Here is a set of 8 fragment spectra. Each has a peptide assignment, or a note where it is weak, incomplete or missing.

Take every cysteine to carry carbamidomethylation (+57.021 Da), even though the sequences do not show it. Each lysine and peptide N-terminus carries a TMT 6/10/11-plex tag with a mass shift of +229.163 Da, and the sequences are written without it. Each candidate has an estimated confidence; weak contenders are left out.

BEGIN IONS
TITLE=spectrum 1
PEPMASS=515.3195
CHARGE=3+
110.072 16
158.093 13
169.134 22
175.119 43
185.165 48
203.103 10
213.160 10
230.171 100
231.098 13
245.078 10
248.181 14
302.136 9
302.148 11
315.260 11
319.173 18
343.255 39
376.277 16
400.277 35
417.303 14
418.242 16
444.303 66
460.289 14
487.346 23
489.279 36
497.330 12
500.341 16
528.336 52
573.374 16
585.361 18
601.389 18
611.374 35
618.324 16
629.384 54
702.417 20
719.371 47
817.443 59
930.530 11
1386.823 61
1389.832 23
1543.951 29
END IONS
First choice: FKEAFSK
P(correct): 55%
Other candidates: LNQAKGWLR 5%; anything else 40%
Peak annotations, taking the likeliest candidate:
376.28  y1
1543.95  p
230.17  whole tag

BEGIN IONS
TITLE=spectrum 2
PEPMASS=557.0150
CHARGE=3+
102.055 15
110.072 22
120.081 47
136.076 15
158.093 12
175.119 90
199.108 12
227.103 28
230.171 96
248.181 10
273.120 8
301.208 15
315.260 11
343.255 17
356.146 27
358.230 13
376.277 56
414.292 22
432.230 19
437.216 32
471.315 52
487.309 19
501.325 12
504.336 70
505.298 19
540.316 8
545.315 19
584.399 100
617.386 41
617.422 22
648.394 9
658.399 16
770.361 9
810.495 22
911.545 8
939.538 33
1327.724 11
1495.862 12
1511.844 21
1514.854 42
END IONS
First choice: AIGLPEELIQK
P(correct): 99%
Other candidates: none in contention
Peak annotations:
376.28  y1
504.34  y2
617.42  y3
301.21  b1
414.29  b2
471.32  b3
584.40  b4
810.50  b6
939.54  b7
487.31  y2-NH3
911.55  a7
356.15  int. PEE
102.06  Imm-E
230.17  whole tag

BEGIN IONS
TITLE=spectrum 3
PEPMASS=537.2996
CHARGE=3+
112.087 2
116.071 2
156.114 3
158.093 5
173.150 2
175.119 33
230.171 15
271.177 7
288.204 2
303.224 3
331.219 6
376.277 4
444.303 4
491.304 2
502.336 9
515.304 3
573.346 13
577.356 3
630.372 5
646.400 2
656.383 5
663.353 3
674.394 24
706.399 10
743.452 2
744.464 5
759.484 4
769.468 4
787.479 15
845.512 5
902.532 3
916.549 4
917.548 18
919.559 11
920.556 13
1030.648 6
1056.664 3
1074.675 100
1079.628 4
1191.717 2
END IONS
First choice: YLAEVAAGDDK
P(correct): 90%
Other candidates: none in contention
Peak annotations:
376.28  y1
491.30  y2
663.35  y4
577.36  b3
706.40  b4
230.17  whole tag

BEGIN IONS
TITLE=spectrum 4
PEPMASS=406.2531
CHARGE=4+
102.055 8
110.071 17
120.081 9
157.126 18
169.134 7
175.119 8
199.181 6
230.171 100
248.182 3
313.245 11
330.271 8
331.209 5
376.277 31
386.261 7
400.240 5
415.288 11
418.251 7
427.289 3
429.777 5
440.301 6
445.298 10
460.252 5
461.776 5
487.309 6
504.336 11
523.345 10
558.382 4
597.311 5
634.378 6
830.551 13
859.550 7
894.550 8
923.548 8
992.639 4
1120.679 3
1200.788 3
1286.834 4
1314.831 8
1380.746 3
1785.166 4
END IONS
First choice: STM[Oxidation]KPVQK
P(correct): 99%
Other candidates: none in contention
Peak annotations:
376.28  y1
504.34  y2
418.25  b2
461.78  b4^2
487.31  y2-NH3
400.24  b2-H2O
230.17  whole tag

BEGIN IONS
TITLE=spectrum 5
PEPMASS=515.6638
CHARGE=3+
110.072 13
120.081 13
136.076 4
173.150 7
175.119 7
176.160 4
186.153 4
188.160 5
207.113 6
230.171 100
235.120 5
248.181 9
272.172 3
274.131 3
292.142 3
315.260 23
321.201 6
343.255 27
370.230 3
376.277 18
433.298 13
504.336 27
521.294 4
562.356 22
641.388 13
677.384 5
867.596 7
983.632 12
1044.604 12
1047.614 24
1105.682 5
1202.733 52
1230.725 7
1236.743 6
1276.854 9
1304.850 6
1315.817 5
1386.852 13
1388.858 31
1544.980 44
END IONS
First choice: LPAKDWK
P(correct): 98%
Other candidates: none in contention
Peak annotations:
376.28  y1
562.36  y2
677.38  y3
1105.68  y5
1202.73  y6
343.26  b1
983.63  b5
315.26  a1
1544.98  p
641.39  int. PAKD
230.17  whole tag

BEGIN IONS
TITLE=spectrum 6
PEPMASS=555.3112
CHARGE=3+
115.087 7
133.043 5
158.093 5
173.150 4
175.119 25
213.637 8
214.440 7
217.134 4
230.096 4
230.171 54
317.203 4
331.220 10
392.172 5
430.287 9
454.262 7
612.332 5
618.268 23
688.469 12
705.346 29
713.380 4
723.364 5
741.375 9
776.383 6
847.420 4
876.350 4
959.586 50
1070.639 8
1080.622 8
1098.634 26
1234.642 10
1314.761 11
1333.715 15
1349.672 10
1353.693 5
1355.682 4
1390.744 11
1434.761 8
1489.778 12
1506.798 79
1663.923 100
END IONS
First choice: TVCDAAEKGVR
P(correct): 99%
Other candidates: none in contention
Peak annotations:
175.12  y1
688.47  y4
959.59  y7
1234.64  y9
331.22  b1
430.29  b2
705.35  b4
776.38  b5
847.42  b6
1333.72  b8
1390.74  b9
158.09  y1-NH3
1663.92  p
133.04  Imm-C(cam)
230.17  whole tag

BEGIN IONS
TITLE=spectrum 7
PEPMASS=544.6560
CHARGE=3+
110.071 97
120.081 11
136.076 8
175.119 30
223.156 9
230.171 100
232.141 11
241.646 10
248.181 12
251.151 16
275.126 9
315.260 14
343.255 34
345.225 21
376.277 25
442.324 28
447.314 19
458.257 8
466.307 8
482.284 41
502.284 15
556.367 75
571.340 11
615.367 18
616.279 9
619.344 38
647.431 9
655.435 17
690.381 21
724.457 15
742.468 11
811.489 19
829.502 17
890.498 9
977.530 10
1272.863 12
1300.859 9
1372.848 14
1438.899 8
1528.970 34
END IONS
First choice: IVNVSSLAHHLGR
P(correct): 99%
Other candidates: none in contention
Peak annotations:
175.12  y1
232.14  y2
345.23  y3
482.28  y4
241.65  y4^2
619.34  y5
690.38  y6
890.50  y8
977.53  y9
343.26  b1
442.32  b2
556.37  b3
655.44  b4
742.47  b5
829.50  b6
724.46  b5-H2O
811.49  b6-H2O
315.26  a1
223.16  int. HL-CO
251.15  int. HL
275.13  int. HH
110.07  Imm-H
230.17  whole tag

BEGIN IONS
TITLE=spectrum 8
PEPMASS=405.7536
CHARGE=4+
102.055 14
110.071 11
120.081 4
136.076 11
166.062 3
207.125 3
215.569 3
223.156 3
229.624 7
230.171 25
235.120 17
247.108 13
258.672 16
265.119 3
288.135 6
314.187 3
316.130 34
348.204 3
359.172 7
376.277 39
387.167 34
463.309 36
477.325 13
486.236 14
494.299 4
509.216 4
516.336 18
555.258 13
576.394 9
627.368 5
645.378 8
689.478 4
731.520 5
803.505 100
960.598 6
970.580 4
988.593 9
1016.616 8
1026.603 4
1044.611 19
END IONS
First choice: KTDPSGLSK
P(correct): 99%
Other candidates: none in contention
Peak annotations:
376.28  y1
463.31  y2
576.39  y3
803.51  b3
494.30  b5^2
1044.61  b6
223.16  y2-H2O^2
1026.60  b6-H2O
1016.62  a6
230.17  whole tag

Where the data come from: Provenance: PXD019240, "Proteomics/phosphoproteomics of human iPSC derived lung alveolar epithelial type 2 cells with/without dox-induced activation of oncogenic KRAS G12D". The biological source of the sample is Homo sapiens. Enzymatic digestion was performed using trypsin. MS/MS acquired on Q Exactive HF-X. These are deconvoluted peaks, so an ion of higher charge, the precursor included, can appear at its 1+ m/z.